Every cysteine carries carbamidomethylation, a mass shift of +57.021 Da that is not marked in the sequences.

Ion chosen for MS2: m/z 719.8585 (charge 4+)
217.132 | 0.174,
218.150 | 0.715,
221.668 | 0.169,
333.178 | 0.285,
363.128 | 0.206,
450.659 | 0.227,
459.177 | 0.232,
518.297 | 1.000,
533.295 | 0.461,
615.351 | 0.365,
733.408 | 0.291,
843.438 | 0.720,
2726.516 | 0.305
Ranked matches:
1. KFELPPMVSVNDSNHETAFTVSIDAK: fairly confident, 90%
Modifications: none
Molecular formula: C127H198N32O42S
Error: -0.5 ppm
Share of listed intensity explained: 75%
Backbone bonds with an ion: 7 of 25
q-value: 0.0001
Neutral mass: 2875.405 Da
Residues the ladder does not order: K1-L4, P6-M7, V8-F19, T20-V21, S22-I23, A25-K26
Ions assigned: 218.150 (y2) | 333.178 (y3) | 518.297 (b4) | 533.295 (y5) | 615.351 (b5) | 733.408 (y7) | 843.438 (b7)

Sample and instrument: Sample details: organism: Helicobacter pylori. The proteins had been digested by trypsin.